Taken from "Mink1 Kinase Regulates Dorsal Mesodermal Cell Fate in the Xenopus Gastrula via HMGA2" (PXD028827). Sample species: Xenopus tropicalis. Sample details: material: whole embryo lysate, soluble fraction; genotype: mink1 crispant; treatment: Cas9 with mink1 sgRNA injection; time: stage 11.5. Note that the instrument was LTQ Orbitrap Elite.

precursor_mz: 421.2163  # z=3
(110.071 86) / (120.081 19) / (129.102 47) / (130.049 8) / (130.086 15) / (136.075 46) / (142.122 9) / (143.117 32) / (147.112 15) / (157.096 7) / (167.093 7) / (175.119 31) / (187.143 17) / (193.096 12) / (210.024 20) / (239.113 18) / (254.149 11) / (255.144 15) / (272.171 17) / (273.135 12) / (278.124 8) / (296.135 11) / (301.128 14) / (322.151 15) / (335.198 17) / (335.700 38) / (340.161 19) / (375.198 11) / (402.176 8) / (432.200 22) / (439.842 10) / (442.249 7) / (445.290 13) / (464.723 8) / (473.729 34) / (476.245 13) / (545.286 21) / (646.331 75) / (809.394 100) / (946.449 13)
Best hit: ITTHYTIC(+57.02)PR
Confidence: very high, 99%
Calculated mass: 1260.6285 Da | Error: -1.1 ppm | Matched intensity: 63% | Stretches of unproven order: I1-T3
Ions assigned: [(175.119, "y1+"), (272.171, "y2+"), (432.200, "y3+"), (545.286, "y4+"), (646.331, "y5+"), (809.394, "y6+"), (946.449, "y7+"), (473.729, "y7++"), (255.144, "y2-NH3+"), (464.723, "y7-H2O++"), (187.143, "a2+"), (239.113, "internal-TH"), (273.135, "internal-HY-CO"), (301.128, "internal-HY"), (322.151, "internal-TTH-H2O"), (340.161, "internal-TTH"), (402.176, "internal-THY"), (110.071, "imm H"), (136.075, "imm Y")]